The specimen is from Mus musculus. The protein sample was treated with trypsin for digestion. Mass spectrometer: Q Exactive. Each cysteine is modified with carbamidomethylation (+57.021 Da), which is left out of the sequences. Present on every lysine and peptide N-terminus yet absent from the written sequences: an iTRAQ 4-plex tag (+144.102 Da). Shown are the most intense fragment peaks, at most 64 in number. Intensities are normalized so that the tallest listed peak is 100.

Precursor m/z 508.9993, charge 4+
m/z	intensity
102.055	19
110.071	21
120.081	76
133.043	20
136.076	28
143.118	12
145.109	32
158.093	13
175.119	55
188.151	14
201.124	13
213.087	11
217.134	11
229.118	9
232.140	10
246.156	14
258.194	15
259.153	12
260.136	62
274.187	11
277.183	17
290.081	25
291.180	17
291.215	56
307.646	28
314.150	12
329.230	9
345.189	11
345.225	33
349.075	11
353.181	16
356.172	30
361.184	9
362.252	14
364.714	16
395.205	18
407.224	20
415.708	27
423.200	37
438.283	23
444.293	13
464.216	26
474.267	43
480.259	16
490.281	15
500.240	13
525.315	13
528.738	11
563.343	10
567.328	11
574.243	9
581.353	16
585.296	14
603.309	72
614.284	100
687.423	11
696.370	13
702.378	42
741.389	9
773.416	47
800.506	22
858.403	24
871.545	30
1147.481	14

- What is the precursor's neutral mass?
  With 1.00728 as the proton mass, (m/z − 1.00728) × 4 = 2031.968 Da.

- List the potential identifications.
  HSMNPFCEIAVEEAVR
P(correct): 0.99

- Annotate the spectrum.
  m/z 614.284: b4
m/z 120.081: F immonium
m/z 603.309: y5
m/z 175.119: y1
m/z 773.416: y7
m/z 474.267: y4
m/z 702.378: y6
m/z 345.225: y3
m/z 145.109: whole tag
m/z 356.172: b5^2
m/z 307.646: b4^2
m/z 290.081: int. CE
m/z 858.403: b6
m/z 110.071: H immonium
m/z 133.043: C(cam) immonium
m/z 102.055: E immonium
m/z 585.296: y5-18
m/z 1147.481: b8
m/z 500.240: b3
m/z 158.093: y1-17
m/z 201.124: int. VE-28
m/z 274.187: y2
m/z 229.118: int. VE
m/z 574.243: b8^2